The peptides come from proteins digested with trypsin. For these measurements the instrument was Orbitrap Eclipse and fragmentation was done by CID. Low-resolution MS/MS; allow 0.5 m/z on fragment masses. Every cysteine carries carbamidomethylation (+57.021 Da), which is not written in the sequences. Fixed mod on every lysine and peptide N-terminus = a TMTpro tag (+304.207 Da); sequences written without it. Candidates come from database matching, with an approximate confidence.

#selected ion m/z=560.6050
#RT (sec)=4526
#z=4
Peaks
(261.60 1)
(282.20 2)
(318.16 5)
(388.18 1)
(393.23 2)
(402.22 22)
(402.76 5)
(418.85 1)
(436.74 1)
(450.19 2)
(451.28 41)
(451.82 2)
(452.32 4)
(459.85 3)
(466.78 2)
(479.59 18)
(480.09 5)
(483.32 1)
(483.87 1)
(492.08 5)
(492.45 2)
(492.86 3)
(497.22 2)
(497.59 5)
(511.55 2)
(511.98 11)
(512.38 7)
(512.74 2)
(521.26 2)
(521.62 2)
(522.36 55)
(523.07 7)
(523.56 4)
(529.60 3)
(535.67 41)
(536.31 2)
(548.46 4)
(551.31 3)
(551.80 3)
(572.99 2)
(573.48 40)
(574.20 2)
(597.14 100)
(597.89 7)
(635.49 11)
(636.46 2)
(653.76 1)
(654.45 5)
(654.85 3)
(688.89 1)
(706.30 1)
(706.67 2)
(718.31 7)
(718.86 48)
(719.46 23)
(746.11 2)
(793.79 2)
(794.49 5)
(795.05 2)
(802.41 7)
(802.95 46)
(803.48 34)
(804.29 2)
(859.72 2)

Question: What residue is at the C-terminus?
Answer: Lysine, K.

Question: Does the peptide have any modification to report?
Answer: No modifications to list.

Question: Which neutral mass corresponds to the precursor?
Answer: Taking the proton mass 1.00728 off the m/z and then multiplying by 4 gives 2238.391 Da.

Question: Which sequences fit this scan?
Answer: VKFPINEPAIAK
Posterior probability: 0.99
Not ruled out: n/a

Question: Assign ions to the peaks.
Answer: y2 = 522.36 | b7^2 = 718.86 | b9^2 = 802.95 | y1 = 451.28 | y5 = 803.48 | y5^2 = 402.22 | y3 = 635.49 | b6^2 = 654.45 | y5 isotope = 804.29 | b10^2 = 859.72 | y6^2 = 466.78 | y3 isotope = 636.46

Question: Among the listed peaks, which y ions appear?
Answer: y1, y2, y3, y5 and y6.